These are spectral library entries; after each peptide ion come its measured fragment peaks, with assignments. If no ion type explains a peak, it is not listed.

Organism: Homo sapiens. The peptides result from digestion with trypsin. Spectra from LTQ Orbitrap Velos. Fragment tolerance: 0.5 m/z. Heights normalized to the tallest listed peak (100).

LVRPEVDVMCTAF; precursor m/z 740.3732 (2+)
[237.01, 2%] (y2+)
[338.11, 2%] (y3+)
[369.23, 3%] (b3+)
[441.10, 4%] (y4+)
[572.14, 6%] (y5+)
[573.09, 3%] (y5+ iso1)
[622.26, 13%] (b11++)
[648.77, 75%] (b12-H2O++)
[657.84, 100%] (b12++)
[694.34, 2%] (b6+)
[695.25, 1%] (b6+ iso1)
[731.28, 11%] (parent-H2O++)
[809.37, 3%] (b7+)
[908.45, 9%] (b8+)
[909.42, 4%] (b8+ iso1)
[1039.48, 7%] (b9+)
[1040.50, 5%] (b9+ iso1)
[1111.39, 4%] (y10+)
[1112.40, 3%] (y10+ iso1)
[1142.48, 6%] (b10+)
[1143.49, 4%] (b10+ iso1)
[1243.52, 5%] (b11+)
[1244.57, 4%] (b11+ iso1)
[1314.62, 1%] (b12+)
[1315.56, 1%] (b12+ iso1)
Match confidence: 0.99

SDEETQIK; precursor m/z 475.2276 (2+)
[146.94, 4%] (y1+)
[174.94, 4%] (a2+)
[202.93, 19%] (b2+)
[260.06, 11%] (y2+)
[331.97, 12%] (b3+)
[365.05, 3%] (y6-H2O++)
[374.09, 9%] (y6++)
[388.13, 7%] (y3+)
[443.01, 3%] (b4-H2O+)
[461.03, 11%] (b4+)
[466.08, 100%] (parent-H2O++)
[489.18, 19%] (y4+)
[490.05, 2%] (y4+ iso1)
[562.08, 4%] (b5+)
[618.20, 21%] (y5+)
[619.07, 2%] (y5+ iso1)
[672.09, 3%] (b6-H2O+)
[690.04, 9%] (b6+)
[691.00, 1%] (b6+ iso1)
[747.19, 58%] (y6+)
[748.08, 7%] (y6+ iso1)
[785.12, 5%] (b7-H2O+)
[786.08, 2%] (b7-H2O+ iso1)
[803.16, 23%] (b7+)
[804.09, 2%] (b7+ iso1)
Match confidence: 0.99

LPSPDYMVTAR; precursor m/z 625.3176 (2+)
[182.98, 3%] (a2+)
[210.98, 12%] (b2+)
[229.00, 7%] (y2-NH3+)
[298.03, 27%] (b3+)
[347.06, 14%] (y3+)
[446.19, 11%] (y4+)
[447.10, 3%] (y4+ iso1)
[476.78, 27%] (y8++)
[510.13, 20%] (b5+)
[520.17, 100%] (y9++)
[568.67, 95%] (y10++)
[577.21, 15%] (y5+)
[578.15, 5%] (y5+ iso1)
[616.19, 99%] (parent-H2O++)
[673.29, 3%] (b6+)
[740.28, 39%] (y6+)
[741.26, 16%] (y6+ iso1)
[855.25, 9%] (y7+)
[856.20, 5%] (y7+ iso1)
[903.37, 5%] (b8+)
[952.35, 94%] (y8+)
[953.30, 49%] (y8+ iso1)
[1021.27, 4%] (y9-H2O+)
[1039.34, 68%] (y9+)
[1040.33, 41%] (y9+ iso1)
[1075.43, 3%] (b10+)
[1136.42, 4%] (y10+)
[1137.39, 2%] (y10+ iso1)
Match confidence: 0.99

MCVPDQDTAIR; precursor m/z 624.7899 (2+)
[206.85, 2%] (a2+)
[234.86, 9%] (b2+)
[288.03, 1%] (y2+)
[305.99, 3%] (a3+)
[333.96, 25%] (b3+)
[458.04, 49%] (y8++)
[460.16, 2%] (y4+)
[507.58, 31%] (y9++)
[546.08, 2%] (b5+)
[575.11, 2%] (y5+)
[615.75, 6%] (parent-H2O++)
[674.11, 2%] (b6+)
[703.16, 3%] (y6+)
[789.09, 2%] (b7+)
[818.20, 2%] (y7+)
[915.23, 100%] (y8+)
[961.13, 1%] (b9+)
[1014.31, 3%] (y9+)
[1074.13, 5%] (b10+)
[1117.28, 2%] (y10+)
Match confidence: 0.99

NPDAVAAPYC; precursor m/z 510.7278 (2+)
[382.12, 53%] (y3+)
[382.92, 9%] (y3+ iso1)
[436.16, 4%] (y4-NH3+)
[453.13, 8%] (y4+)
[454.06, 2%] (y4+ iso1)
[497.18, 26%] (b5+)
[498.06, 4%] (b5+ iso1)
[501.70, 21%] (parent-H2O++)
[524.15, 24%] (y5+)
[525.10, 4%] (y5+ iso1)
[568.23, 13%] (b6+)
[569.12, 3%] (b6+ iso1)
[622.24, 7%] (b7-NH3+)
[639.27, 100%] (b7+)
[640.17, 17%] (b7+ iso1)
[736.33, 6%] (b8+)
[737.34, 2%] (b8+ iso1)
[899.35, 13%] (b9+)
[900.31, 3%] (b9+ iso1)
Match confidence: 0.99